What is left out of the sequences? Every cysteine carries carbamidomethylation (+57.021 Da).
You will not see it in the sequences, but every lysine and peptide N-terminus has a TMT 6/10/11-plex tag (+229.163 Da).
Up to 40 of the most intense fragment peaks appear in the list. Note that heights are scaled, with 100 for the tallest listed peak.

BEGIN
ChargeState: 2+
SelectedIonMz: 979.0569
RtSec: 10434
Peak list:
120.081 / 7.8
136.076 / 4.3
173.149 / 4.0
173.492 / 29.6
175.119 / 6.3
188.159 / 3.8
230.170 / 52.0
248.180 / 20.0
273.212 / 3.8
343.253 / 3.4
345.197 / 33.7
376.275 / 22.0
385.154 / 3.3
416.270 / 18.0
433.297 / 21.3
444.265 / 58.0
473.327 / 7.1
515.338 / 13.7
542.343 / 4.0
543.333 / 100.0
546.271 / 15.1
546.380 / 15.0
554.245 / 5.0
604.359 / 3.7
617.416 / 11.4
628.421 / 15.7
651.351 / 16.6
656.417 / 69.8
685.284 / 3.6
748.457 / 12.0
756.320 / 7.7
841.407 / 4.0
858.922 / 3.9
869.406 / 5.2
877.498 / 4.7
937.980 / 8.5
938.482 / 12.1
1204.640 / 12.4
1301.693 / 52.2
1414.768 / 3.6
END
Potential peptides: {"DVVLPPETEMALGK": 0.99}
Modifications: only the fixed ones
Molecular formula: C82[13C]8H151N17[15N]2O26S
Theoretical neutral mass: 1956.1007 Da
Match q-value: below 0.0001
Identified fragments:
ion	m/z
y1	376.275
y2	433.297
y3	546.380
y4	617.416
y5	748.457
y6	877.498
y9	1204.640
y10	1301.693
y10++	651.351
y11	1414.768
b1	345.197
b2	444.265
b3	543.333
b4	656.417
a2	416.270
a3	515.338
a4	628.421
internal-PPETE	554.245
internal-PPETEM	685.284
intact tag	230.170

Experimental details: Sampled organism(s): Sus scrofa domesticus. Recorded for this sample: strain: Large White; material: myocardial tissue. Cleaved with trypsin. Recorded with HCD fragmentation (instrument: Orbitrap Fusion).